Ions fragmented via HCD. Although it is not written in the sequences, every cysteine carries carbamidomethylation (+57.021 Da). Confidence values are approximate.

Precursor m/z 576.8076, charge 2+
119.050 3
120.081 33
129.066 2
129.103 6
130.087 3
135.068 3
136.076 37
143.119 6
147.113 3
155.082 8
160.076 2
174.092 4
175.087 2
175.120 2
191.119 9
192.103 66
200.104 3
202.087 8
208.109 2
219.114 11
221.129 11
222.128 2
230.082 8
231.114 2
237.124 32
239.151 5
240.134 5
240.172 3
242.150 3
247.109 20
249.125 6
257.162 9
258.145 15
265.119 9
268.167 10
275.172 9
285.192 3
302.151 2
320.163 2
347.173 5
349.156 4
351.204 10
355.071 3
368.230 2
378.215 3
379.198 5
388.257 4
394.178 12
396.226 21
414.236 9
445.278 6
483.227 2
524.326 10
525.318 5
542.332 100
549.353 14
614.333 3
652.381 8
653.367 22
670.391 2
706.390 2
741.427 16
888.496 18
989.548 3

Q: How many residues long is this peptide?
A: Residues: 10.

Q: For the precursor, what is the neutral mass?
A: 1151.601 Da = 2 × (m/z − 1.00728).

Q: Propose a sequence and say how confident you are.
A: YTFAQPGIQK [very high]

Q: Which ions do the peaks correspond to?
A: Imm-F = 120.08; y1-H2O = 129.10; y1-NH3 = 130.09; Imm-Y = 136.08; y1 = 147.11; internal PG = 155.08; internal FA-CO = 191.12; internal AQ = 200.10; internal FA = 219.11; internal TF-CO = 221.13; internal TF-H2O = 231.11; a2 = 237.12; internal IQ = 242.15; b2-H2O = 247.11; internal TF = 249.13; y2-H2O = 257.16; y2-NH3 = 258.15; b2 = 265.12; internal PGI = 268.17; y2 = 275.17; internal TFA-H2O = 302.15; internal TFA = 320.16; internal FAQ = 347.17; y3 = 388.26; b3-H2O = 394.18; internal QPGI = 396.23; y4 = 445.28; b4 = 483.23; y5 = 542.33; y6-NH3 = 653.37; y6 = 670.39; y7 = 741.43; y8 = 888.50; y9 = 989.55